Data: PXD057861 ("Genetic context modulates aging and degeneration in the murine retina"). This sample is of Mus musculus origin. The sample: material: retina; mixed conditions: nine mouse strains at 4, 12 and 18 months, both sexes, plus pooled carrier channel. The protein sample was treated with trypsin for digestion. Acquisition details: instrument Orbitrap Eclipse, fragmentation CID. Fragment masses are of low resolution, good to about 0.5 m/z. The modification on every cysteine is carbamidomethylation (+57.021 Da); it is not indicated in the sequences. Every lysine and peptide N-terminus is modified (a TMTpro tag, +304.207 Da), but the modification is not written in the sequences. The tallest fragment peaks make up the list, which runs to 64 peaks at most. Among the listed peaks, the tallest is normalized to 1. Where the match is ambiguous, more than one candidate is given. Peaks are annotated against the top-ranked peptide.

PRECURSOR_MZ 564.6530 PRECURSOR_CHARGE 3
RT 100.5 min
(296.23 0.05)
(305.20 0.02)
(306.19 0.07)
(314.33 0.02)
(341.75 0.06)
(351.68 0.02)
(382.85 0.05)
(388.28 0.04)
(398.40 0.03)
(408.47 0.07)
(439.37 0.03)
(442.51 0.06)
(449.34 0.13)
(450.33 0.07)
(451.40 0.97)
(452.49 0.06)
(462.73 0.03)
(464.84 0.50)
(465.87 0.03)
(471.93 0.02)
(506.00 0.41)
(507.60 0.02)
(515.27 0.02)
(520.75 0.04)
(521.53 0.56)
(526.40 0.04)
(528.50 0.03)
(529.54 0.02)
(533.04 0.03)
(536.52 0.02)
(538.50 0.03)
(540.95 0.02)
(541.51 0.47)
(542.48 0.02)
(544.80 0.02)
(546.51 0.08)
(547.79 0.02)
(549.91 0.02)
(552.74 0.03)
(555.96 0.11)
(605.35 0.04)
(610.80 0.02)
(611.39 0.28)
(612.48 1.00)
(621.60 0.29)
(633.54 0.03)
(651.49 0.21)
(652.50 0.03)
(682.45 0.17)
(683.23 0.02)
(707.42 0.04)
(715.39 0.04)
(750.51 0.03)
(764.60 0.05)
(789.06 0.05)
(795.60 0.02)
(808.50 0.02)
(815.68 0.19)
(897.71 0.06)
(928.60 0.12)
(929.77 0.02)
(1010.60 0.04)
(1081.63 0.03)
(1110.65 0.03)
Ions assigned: 612.48: b8-H2O++, 451.40: y1, 541.51: b7++, 506.00: b6++, 621.60: b8++, 611.39: y2, 682.45: y3, 449.34: b5++, 452.49: y1 isotope, 897.71: b5, 1010.60: b6, 398.40: y4++, 750.51: b4, 1081.63: b7, 471.93: y5++, 795.60: y4
Rank 1: SFPNFLACK
Reliability: confident, 99%
Other candidates: none
Mods: only the fixed ones
Elemental formula: C66[13C]14H124N14[15N]4O19S
Monoisotopic mass: 1690.9362 Da
Precursor error: +0.6 ppm
Intensity explained: 56%
Bonds covered: 5 of 8
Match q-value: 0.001
Protein match: NADH dehydrogenase [ubiquinone] 1 beta subcomplex subunit 7 (Ndufb7, Q9CR61)
Location: 73-81
Taxon: Mus musculus
Specificity: one end was not made by the enzyme